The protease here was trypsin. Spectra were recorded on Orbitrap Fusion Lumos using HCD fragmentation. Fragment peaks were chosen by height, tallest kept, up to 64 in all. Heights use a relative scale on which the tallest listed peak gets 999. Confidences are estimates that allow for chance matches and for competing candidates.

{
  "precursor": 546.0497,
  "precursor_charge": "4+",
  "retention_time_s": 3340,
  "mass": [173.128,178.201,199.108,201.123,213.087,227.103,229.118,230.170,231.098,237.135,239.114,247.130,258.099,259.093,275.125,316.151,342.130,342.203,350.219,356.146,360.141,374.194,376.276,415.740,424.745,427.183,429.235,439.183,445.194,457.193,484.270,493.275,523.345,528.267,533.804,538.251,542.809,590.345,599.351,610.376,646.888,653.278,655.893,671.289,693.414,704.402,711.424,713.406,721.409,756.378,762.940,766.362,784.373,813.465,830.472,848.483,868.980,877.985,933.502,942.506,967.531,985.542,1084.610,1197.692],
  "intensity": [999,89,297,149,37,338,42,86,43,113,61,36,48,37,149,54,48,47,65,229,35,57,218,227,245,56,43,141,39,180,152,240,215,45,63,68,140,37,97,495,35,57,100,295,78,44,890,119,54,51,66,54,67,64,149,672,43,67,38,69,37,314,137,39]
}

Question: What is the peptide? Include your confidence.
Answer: SLPEETVDLIVHHTSFK[TMT6plex] (0.99)

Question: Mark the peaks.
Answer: 173.13 a2 | 711.42 y4 | 848.48 y5 | 610.38 y3 | 227.10 internal-PE | 985.54 y6 | 199.11 internal-PE-CO | 671.29 internal-PEETVD | 424.75 y5++ | 493.28 y6++ | 356.15 internal-PEE | 415.74 y5-H2O++ | 376.28 y1 | 523.35 y2 | 457.19 internal-PEET | 484.27 y6-H2O++ | 201.12 b2 | 275.13 internal-HH | 830.47 y5-H2O | 542.81 y7++ | 1084.61 y7 | 713.41 y10++ | 237.14 internal-VH | 655.89 y9++ | 599.35 y8++ | 230.17 tag ion | 693.41 y4-H2O | 942.51 y14++ | 538.25 b5-H2O | 877.99 y13++ | 762.94 y11++ | 350.22 internal-IVH | 813.47 y12++ | 533.80 y7-H2O++ | 239.11 internal-HT | 374.19 internal-VHH | 316.15 internal-TVD | 756.38 b7 | 342.13 internal-EET-H2O | 342.20 internal-DLI | 704.40 y10-H2O++ | 429.24 internal-TVDL | 868.98 y13-H2O++ | 231.10 internal-ET | 229.12 internal-DL | 445.19 internal-ETVD | 1197.69 y8 | 933.50 y14-H2O++ | 259.09 internal-EE | 213.09 internal-ET-H2O | 590.35 y8-H2O++ | 967.53 y6-H2O | 247.13 internal-HH-CO | 360.14 internal-EET | 646.89 y9-H2O++

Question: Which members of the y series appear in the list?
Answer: y1, y2, y3, y4, y5, y6, y7, y8, y9, y10, y11, y12, y13 and y14.